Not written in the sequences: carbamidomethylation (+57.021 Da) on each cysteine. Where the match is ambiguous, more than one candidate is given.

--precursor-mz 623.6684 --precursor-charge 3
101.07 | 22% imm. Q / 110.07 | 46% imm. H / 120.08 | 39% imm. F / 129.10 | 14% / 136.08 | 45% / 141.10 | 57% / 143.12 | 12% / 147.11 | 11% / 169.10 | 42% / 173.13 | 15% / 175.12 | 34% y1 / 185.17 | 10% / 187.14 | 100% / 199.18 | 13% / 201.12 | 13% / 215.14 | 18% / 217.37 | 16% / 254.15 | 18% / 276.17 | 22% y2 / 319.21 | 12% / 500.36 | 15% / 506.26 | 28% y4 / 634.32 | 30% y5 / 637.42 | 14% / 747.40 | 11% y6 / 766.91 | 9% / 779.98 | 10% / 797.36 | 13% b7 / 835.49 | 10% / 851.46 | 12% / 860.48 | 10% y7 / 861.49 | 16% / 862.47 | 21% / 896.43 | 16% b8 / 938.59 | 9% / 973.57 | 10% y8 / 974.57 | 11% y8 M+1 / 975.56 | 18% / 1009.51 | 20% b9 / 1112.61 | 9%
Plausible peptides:
#1 [Gln->pyro-Glu]-QSISNFHVLLLQTETR (0.99)
Molecular formula: C83H133N23O26
Precursor mass error: +2.2 ppm
Intensity explained: 37%
Source protein: Formin-binding protein 4 (FNBP4, Q8N3X1)
Protein's organism: Homo sapiens
Order not fixed by the main ion series: Q1-H7, T13-E14

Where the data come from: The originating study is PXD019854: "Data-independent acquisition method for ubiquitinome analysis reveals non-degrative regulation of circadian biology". The biological material was derived from Homo sapiens. Experimental condition: strain: U2OS; material: cells; treatment: MG132 (proteasome inhibitor); dose: 10 µM; time: 4 h; medium: DMEM with 10% fetal bovine serum; extract: diGly (K-ε-GG) antibody enrichment; fraction: pool P2. The proteins had been digested by trypsin. The instrument in this experiment was Q Exactive; ions were fragmented by HCD.